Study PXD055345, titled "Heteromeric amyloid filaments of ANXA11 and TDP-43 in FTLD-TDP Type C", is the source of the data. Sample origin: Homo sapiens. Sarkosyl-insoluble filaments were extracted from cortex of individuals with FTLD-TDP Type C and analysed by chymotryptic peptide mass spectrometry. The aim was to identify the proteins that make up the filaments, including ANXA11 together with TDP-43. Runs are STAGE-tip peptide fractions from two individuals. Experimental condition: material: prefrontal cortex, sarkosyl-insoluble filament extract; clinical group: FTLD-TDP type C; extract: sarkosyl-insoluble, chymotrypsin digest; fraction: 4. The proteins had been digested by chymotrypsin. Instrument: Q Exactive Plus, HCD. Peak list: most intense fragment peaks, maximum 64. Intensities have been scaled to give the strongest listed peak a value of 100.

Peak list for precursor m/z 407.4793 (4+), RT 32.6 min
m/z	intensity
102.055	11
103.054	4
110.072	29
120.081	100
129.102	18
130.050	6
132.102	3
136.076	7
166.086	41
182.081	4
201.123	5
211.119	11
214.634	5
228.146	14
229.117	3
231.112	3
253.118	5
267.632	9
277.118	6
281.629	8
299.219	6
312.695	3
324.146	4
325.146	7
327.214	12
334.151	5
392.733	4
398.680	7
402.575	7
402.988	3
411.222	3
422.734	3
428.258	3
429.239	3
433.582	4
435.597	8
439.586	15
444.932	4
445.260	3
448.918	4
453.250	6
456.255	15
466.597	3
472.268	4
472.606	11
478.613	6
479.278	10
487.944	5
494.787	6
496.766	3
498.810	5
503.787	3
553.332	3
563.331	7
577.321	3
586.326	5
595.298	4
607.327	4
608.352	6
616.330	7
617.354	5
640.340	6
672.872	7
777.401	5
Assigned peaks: 166.09 y1 +F, 586.33 y10 2+, 228.15 b2 +AR, 327.21 b3 +V, 456.26 b4 +E, 640.34 b6 +PS, 777.40 b7 +H, 453.25 b8 2+ +K, 496.77 b9 2+ +S, 617.35 b11 2+ +KI, 444.93 b12 3+ +V, 487.94 b13 3+ +E, 277.12 y2-H2O, 577.32 y10-H2O 2+, 211.12 b2-NH3, 608.35 b11-H2O 2+, 299.22 a3, 428.26 a4, 201.12 internal VE-CO, 229.12 internal VE, 102.06 E immonium, 110.07 H immonium, 120.08 F immonium
Suggested sequence: ARVEPSHKSKIVEF (near certain, 99%)
Elemental formula: C73H119N21O21
Monoisotopic mass: 1625.8889 Da
Bond coverage: 10 of 13
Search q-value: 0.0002
Protein: Sarcoplasmic/endoplasmic reticulum calcium ATPase 2 (ATP2A2, P16615)
Residues: 676-689
Measured neutral mass: 1625.888 Da
Stretches of unproven order: A1-R2, P5-S6, K10-I11